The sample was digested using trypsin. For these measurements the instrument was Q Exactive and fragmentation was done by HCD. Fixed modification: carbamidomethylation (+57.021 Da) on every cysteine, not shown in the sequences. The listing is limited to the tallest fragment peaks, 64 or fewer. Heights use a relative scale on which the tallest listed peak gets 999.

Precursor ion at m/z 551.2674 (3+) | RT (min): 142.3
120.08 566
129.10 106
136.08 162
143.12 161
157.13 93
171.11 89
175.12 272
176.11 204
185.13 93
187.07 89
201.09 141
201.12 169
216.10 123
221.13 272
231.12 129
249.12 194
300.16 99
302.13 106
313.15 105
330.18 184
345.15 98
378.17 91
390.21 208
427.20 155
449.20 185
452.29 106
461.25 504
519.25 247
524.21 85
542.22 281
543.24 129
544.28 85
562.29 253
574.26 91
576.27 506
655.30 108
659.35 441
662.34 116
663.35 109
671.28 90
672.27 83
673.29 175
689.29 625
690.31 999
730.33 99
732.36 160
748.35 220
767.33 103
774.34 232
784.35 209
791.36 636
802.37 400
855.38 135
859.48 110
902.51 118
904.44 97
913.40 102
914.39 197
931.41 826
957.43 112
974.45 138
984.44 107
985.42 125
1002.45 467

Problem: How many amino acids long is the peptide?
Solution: Length: 15 residues.

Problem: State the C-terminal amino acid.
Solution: R = arginine.

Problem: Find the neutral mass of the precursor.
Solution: 1650.780 Da [(m/z − 1.00728) × 3].

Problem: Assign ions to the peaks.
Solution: y1 +R at 175.12; y3 +NT at 390.21; y4 +A at 461.25; y5 +D at 576.27; y6 +N at 690.31; y7 +T at 791.36; b2 +FT at 249.12; b3 +E at 378.17; b4 +A at 449.20; b5 +L at 562.29; b7 +AD at 748.35; y6-NH3 at 673.29; y7-NH3 at 774.34; y9-NH3 at 1002.45; b2-H2O at 231.12; b5-H2O at 544.28; b7-H2O at 730.33; a2 at 221.13; int(AL-CO) at 157.13; int(AL) at 185.13; int(AD) at 187.07; int(EA) at 201.09; int(TN) at 216.10; int(LAD) at 300.16; int(TEA) at 302.13; F immonium at 120.08

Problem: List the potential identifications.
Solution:
  FTEALADITNDANTR | 99%

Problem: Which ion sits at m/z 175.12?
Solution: It is y1 at m/z 175.12: the last residue (R), charge 1+.

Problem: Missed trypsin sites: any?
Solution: Missed cleavages: none.

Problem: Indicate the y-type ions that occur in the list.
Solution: y1, y3, y4, y5, y6 and y7.